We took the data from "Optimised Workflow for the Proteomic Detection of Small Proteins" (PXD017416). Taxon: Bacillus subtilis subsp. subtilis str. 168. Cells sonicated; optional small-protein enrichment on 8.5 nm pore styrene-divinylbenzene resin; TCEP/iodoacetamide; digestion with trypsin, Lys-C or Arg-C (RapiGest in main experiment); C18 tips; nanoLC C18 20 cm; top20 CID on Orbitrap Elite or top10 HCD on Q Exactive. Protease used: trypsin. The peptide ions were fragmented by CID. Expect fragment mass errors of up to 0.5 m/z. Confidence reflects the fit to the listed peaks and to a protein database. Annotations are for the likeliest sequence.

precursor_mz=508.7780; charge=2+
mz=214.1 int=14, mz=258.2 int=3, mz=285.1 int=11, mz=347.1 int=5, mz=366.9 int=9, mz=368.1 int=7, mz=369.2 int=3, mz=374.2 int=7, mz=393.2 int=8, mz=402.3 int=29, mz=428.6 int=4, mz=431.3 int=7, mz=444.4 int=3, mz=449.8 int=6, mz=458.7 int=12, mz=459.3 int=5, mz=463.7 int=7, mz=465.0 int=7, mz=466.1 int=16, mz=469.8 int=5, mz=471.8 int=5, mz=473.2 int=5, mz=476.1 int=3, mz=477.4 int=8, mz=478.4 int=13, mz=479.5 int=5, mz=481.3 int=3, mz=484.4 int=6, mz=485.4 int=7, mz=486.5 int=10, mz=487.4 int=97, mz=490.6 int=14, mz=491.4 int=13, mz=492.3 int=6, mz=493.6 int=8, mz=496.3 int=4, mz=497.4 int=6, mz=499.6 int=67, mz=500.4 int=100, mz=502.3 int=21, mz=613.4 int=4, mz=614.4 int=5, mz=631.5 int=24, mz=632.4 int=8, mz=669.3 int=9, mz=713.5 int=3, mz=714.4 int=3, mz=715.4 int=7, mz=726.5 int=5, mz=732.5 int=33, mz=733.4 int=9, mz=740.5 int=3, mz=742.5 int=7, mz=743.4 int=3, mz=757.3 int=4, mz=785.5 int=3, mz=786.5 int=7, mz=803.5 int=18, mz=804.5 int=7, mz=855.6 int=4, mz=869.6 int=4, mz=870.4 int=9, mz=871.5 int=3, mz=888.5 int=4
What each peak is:
mz,ion
431.3,y_3 +RQK
502.3,y_4 +A
631.5,y_5 +E
732.5,y_6 +T
366.9,y_6++
803.5,y_7 +A
402.3,y_7++
458.7,y_8++ +I
214.1,b_2 +[Carbamyl]-GI
285.1,b_3 +A
742.5,b_7
870.4,b_8 +Q
258.2,y_2-NH3
613.4,y_5-H2O
715.4,y_6-NH3
785.5,y_7-H2O
499.6,prec-H2O++
632.4,y_5 iso1
733.4,y_6 iso1
743.4,b_7 iso1
804.5,y_7 iso1
871.5,b_8 iso1
Candidates:
  [Carbamyl]-GIATEARQK [85%]
Modified residues: carbamylation on the N-terminus
Calculated mass: 1015.5411 Da
Matched intensity: 41%
From protein: tRNA uridine 5-carboxymethylaminomethyl modification enzyme MnmG (mnmG, P25812)
Residues: 580-588
Precursor neutral mass: 1015.541 Da
Stretches of unproven order: none